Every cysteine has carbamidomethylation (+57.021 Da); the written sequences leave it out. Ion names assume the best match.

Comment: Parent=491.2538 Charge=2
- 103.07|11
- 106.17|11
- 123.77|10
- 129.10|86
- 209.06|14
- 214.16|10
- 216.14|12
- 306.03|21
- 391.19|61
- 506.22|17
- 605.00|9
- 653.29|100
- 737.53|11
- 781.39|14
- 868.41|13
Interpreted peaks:
  391.19 y3 +SER
  506.22 y4 +D
  653.29 y5 +F
  781.39 y6 +K
  868.41 y7 +S
  216.14 SK internal
Peptide matches:
  LSKFDSER 99%
Modifications: none; Formula: C42H68N12O15; Calculated mass: 980.4927 Da; Precursor error: +0.3 ppm; Backbone bonds with an ion: 5 of 7; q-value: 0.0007; Protein match: AP-2 complex subunit mu (AP2M1, Q96CW1); Position in protein: 254-261

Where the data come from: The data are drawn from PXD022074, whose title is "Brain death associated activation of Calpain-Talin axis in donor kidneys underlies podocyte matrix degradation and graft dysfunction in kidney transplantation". Sample species: Homo sapiens. Conditions of this sample: run type: fraction series; material: kidney cortex biopsy, pooled; fraction: gel slice 02. Enzyme: trypsin. Acquisition was done on Q Exactive HF.